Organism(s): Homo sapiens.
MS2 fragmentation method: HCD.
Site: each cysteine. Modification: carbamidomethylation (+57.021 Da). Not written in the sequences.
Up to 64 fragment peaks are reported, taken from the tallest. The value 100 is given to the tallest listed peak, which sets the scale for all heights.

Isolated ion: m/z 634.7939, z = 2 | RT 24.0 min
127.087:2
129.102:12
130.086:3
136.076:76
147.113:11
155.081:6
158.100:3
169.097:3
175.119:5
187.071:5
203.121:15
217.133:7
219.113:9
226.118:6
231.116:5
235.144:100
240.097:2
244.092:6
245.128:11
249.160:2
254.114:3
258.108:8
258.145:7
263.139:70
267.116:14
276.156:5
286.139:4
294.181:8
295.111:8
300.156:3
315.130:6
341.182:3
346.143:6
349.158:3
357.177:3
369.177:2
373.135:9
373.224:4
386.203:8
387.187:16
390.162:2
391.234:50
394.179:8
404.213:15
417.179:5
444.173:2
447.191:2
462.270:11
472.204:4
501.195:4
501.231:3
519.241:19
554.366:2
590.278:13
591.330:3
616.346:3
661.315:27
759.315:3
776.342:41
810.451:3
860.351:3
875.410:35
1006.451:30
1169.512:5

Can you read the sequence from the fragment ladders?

The precursor appears at m/z 634.7939 with charge 2+; its neutral mass is 1267.573 Da.

y series, C-terminal residue first, counted from water plus a proton (19.018):
y1 147.113: +128.095 = K
y2 276.156: +129.043 = E
y3 404.213: +128.057 = Q
y4 519.241: +115.028 = D
y5 590.278: +71.037 = A
y6 661.315: +71.037 = A
y7 776.342: +115.027 = D
y8 875.410: +99.068 = V
y9 1006.451: +131.041 = M
y10 1169.512: +163.061 = Y
How far from the last y ion to MH+? 99.07 = V

For the b series, read from the N-terminus and start from a proton (1.007):
b2 263.139: +262.132 = maybe V + Y; order not shown
b3 394.179: +131.040 = M

Peptide matched to the spectrum: VYMVDAADQEK, computed mass 1267.575 Da.

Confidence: 99%
Explained peaks:
y1-18: 129.102
y1-17: 130.086
imm(Y): 136.076
y1: 147.113
internal DA: 187.071
internal MV-28: 203.121
internal MV: 231.116
a2: 235.144
internal QE-18: 240.097
internal DQ: 244.092
b2-18: 245.128
internal QE: 258.108
y2-18: 258.145
b2: 263.139
internal YM-28: 267.116
y2: 276.156
internal VDA: 286.139
internal YM: 295.111
internal ADQ: 315.130
internal MVD: 346.143
internal VDAA: 357.177
internal DQE: 373.135
y3-18: 386.203
y3-17: 387.187
b3: 394.179
y3: 404.213
internal MVDA: 417.179
internal ADQE: 444.173
y4-18: 501.231
y4: 519.241
y5: 590.278
y6: 661.315
y7-17: 759.315
y7: 776.342
y8: 875.410
y9: 1006.451
y10: 1169.512